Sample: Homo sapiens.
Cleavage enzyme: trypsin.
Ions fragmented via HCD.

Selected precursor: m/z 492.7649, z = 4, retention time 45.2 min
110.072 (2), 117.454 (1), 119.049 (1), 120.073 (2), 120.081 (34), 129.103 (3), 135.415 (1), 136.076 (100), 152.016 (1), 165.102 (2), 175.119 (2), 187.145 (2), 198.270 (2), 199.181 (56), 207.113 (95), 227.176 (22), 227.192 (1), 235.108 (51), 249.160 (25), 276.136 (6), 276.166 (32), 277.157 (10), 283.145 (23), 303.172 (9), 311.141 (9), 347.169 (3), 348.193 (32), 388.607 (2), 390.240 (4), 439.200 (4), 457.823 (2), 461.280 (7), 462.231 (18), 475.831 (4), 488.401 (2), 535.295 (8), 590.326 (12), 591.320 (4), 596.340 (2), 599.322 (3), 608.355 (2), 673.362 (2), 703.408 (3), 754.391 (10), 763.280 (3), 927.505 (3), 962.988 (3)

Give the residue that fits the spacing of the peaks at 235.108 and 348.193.
The interval measures 113.085 and matches leucine or isoleucine (L/I), residue mass 113.084.

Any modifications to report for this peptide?
No.

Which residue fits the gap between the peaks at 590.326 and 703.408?
The distance between the peaks is 113.082, which fits the residue mass of leucine or isoleucine (L/I), 113.084.

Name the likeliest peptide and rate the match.
AYLIYFQAASHLKGETR
Assignment confidence: 0.99
Could also be: none

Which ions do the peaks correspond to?
y1 +R	175.119
y2 +T	276.166
y4 +GE	462.231
y5 +K	590.326
y6 +L	703.408
y8 +SH	927.505
y10++ +AA	535.295
y11++ +Q	599.322
y13++ +YF	754.391
b2 +AY	235.108
b3 +L	348.193
b4 +I	461.280
a2	207.113
int(LI-CO)	199.181
int(LI)	227.176
int(YL-CO)	249.160
int(FQ)	276.136
int(YL)	277.157
int(YF-CO)	283.145
int(YF)	311.141
int(FQA)	347.169
int(YLI)	390.240
int(YFQ)	439.200
H immonium	110.072
F immonium	120.081
Y immonium	136.076

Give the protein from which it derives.
Receptor-type tyrosine-protein phosphatase U (PTPRU, Q92729), residues 701 to 717.

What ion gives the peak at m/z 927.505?
The peak at m/z 927.505 belongs to y8, i.e. the last 8 residues (SHLKGETR), charge 1+.

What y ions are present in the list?
y1, y2, y4, y5, y6, y8, y10, y11 and y13.